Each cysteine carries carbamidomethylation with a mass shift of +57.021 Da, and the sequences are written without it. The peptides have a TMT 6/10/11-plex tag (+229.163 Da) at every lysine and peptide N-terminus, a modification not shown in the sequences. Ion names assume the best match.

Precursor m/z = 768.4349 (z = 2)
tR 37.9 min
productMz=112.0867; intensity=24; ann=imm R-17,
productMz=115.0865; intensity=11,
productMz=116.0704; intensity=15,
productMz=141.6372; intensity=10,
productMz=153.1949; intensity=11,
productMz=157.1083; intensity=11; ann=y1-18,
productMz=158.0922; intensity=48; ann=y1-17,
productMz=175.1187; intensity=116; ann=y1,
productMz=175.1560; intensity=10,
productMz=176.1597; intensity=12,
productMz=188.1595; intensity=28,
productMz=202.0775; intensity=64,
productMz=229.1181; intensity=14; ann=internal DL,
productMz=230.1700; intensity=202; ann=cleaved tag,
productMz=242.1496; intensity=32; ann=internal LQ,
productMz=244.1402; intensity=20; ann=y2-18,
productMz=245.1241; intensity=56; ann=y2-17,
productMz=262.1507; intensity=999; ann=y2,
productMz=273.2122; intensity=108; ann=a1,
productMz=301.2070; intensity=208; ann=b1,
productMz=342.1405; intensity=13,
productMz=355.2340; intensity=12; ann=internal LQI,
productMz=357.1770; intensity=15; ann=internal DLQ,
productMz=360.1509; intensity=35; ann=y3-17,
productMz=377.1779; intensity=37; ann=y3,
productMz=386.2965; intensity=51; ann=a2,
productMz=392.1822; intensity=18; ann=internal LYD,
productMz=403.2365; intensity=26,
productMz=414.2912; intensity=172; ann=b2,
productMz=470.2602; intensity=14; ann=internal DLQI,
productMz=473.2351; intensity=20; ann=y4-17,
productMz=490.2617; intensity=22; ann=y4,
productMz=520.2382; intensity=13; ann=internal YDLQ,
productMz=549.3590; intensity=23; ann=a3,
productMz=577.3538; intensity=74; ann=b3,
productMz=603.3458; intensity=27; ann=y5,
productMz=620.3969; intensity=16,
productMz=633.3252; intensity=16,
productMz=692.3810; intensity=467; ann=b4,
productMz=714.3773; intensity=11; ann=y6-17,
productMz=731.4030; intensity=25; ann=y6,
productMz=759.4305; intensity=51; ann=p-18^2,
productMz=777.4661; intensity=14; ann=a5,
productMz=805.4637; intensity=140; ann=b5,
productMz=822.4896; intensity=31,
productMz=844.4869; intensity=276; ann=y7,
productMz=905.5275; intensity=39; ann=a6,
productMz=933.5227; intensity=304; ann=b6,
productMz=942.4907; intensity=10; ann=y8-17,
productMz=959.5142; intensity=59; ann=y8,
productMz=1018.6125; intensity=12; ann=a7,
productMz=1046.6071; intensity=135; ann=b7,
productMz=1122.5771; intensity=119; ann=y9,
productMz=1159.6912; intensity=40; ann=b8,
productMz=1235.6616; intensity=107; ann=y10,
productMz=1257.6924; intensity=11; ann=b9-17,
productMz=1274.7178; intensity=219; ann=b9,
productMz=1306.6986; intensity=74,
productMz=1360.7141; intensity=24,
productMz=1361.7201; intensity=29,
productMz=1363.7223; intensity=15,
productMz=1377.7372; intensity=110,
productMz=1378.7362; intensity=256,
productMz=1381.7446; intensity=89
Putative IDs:
1. ALYDLQIIDSR | almost certain, 99%
PTMs: only the fixed ones
Elemental formula: C66[13C]4H115N16[15N]O21
Monoisotopic mass: 1534.8558 Da
Precursor error: -0.4 ppm
Share of listed intensity explained: 84%
Backbone bonds with an ion: 10 of 10
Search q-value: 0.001
Order not fixed by the main ion series: none

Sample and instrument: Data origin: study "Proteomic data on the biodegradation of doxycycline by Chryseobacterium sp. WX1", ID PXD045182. This one is from Chryseobacterium sp. P567. Recorded for this sample: strain: WX1; material: cells; time: 24 h; medium: doxycycline degradation medium. The proteins had been digested by trypsin. Instrument: Orbitrap Exploris 480; fragmentation: HCD.